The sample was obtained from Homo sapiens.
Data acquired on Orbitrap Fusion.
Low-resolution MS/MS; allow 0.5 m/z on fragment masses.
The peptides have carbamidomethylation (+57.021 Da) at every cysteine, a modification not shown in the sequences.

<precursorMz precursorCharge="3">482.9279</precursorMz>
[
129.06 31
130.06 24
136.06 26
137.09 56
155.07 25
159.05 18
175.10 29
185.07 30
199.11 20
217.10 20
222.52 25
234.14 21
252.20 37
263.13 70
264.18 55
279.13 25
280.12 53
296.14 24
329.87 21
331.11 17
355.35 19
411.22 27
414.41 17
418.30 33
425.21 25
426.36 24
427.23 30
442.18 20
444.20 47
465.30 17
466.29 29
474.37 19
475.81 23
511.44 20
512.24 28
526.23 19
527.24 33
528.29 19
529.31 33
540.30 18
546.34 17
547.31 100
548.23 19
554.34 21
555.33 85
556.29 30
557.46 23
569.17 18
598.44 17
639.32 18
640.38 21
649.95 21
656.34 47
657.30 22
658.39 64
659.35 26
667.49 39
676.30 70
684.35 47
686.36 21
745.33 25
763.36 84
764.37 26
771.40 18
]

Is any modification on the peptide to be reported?
Yes. To report: a heavy SILAC label on R2, a heavy SILAC label on R9 and a heavy SILAC label on K11.

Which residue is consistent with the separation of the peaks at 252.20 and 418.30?
Gap: 166.10 | Match: arginine (R) with a heavy SILAC label | Residue mass: 166.11

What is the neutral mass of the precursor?
1445.762 Da. Working: subtract the proton mass 1.00728 from the m/z, then multiply by 3.

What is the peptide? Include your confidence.
1. IR[Label:13C(6)15N(4)]FQESEER[Label:13C(6)15N(4)]PK[Label:13C(6)15N(2)] - near certain

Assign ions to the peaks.
155.07	y1+
252.20	y2+
418.30	y3+
547.31	y4+
676.30	y5+
763.36	y6+
667.49	y10++
280.12	b2+
427.23	b3+
555.33	b4+
684.35	b5+
771.40	b6+
598.44	b9++
137.09	y1-H2O+
234.14	y2-H2O+
263.13	b2-NH3+
548.23	y4+ M+1
556.29	b4+ M+1
764.37	y6+ M+1

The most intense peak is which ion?
Peak at m/z 547.31, assigned y4+: the last 4 residues (ERPK), charge 1+.